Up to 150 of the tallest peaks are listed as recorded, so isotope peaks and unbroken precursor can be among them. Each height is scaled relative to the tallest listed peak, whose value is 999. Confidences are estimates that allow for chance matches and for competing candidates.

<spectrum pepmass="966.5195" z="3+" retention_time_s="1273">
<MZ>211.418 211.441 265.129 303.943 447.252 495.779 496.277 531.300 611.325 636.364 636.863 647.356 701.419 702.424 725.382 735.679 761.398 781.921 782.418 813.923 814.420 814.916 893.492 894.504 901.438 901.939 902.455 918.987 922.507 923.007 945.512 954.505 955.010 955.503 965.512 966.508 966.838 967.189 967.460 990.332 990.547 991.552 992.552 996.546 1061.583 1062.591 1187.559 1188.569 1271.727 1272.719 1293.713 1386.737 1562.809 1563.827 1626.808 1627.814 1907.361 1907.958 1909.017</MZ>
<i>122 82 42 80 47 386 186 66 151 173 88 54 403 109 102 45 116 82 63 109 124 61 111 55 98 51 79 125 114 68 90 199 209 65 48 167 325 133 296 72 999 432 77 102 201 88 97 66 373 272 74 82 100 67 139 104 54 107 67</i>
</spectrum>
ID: GTGKPSRPSKPTVAM(ox)DPIAPPGKPQNPR
Match probability: 90%
Also possible: none
PTMs: oxidation on M15
Calculated monoisotopic mass: 2896.5341 Da
Precursor error: +0.9 ppm
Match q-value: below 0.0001
From protein: Titin (Ttn, A2ASS6)
Organism: Mus musculus
Order not shown by the fragments: G1-K10, P11-V13, A14-M15, P17-I18, P21-K23, P24-R28
What each peak is:
y8++: 447.252
y9++: 495.779
y9++ isotope: 496.277
y10++: 531.300
y5: 611.325
y12++: 636.364
y12++ isotope: 636.863
b13++: 647.356
b16++: 813.923
b16++ isotope: 814.420
b16++ 2nd isotope: 814.916
y8: 893.492
b18++: 918.987
b19-H2O++: 945.512
b19++: 954.505
b19++ isotope: 955.010
y9: 990.547
y9 isotope: 991.552
y9 2nd isotope: 992.552
b10: 996.546
y10: 1061.583
y10 isotope: 1062.591
y12: 1271.727
y12 isotope: 1272.719
b13: 1293.713
y13: 1386.737
b16: 1626.808
b16 isotope: 1627.814

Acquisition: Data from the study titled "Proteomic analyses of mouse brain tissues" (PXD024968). Material from Mus musculus was analysed. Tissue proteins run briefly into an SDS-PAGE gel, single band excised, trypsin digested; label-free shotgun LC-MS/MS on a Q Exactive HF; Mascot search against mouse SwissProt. Proteins were digested with trypsin. Fragmentation was carried out by HCD, with Q Exactive HF as the instrument.